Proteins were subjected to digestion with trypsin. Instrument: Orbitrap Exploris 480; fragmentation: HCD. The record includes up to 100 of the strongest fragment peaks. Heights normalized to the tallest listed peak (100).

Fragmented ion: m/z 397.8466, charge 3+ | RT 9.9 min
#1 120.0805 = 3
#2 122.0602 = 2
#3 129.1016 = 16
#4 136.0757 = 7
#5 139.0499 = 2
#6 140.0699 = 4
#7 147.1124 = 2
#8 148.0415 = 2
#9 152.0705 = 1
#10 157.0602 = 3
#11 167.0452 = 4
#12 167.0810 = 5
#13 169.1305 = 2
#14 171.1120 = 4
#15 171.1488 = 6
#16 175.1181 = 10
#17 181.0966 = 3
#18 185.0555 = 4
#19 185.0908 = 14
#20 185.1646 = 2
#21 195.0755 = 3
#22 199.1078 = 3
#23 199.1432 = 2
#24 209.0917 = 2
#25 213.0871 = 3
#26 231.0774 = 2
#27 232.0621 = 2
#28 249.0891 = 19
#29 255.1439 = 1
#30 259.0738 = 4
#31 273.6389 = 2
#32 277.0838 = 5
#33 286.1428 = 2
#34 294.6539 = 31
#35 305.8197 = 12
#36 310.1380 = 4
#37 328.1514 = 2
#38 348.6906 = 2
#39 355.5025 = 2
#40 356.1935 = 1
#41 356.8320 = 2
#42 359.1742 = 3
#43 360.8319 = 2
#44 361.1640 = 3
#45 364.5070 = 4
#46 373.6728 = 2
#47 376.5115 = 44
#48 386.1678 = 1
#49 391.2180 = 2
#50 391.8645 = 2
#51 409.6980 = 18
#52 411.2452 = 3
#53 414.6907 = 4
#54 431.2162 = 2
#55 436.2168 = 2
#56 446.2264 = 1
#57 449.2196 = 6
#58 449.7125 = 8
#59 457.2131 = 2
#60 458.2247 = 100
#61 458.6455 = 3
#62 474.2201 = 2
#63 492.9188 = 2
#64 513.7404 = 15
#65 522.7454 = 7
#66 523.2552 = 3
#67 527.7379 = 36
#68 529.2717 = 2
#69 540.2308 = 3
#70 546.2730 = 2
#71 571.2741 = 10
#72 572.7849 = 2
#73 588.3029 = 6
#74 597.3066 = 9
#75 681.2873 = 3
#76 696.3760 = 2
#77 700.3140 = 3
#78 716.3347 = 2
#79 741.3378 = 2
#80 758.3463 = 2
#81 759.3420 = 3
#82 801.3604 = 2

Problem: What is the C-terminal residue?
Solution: R (arginine).

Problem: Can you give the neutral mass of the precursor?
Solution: With 1.00728 as the proton mass, (m/z − 1.00728) × 3 = 1190.518 Da.

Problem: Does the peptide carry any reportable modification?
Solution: Yes. Modification entry: oxidation on M1 and carbamidomethylation on C7.

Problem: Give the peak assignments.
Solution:
m/z 175.12: y1+
m/z 588.30: y4+
m/z 294.65: y4++
m/z 359.17: y5++
m/z 409.70: y6++
m/z 458.22: y7++
m/z 305.82: y7+++
m/z 522.75: y8++
m/z 277.08: b2+
m/z 474.22: y3-NH3+
m/z 571.27: y4-NH3+
m/z 286.14: y4-NH3++
m/z 700.31: y5-NH3+
m/z 801.36: y6-NH3+
m/z 449.22: y7-H2O++
m/z 449.71: y7-NH3++
m/z 513.74: y8-H2O++
m/z 213.09: b2-CH4SO+
m/z 259.07: b2-H2O+
m/z 310.14: b3-CH4SO+
m/z 540.23: b5-CH4SO+
m/z 249.09: a2+
m/z 376.51: parent-CH4SO+++
m/z 171.11: int(PT-CO)
m/z 181.10: int(PT-H2O)
m/z 199.11: int(PT)
m/z 328.15: int(EPT)

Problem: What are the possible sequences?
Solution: M[Oxidation]EPTEPC[Carbamidomethyl]RR
ID confidence: near certain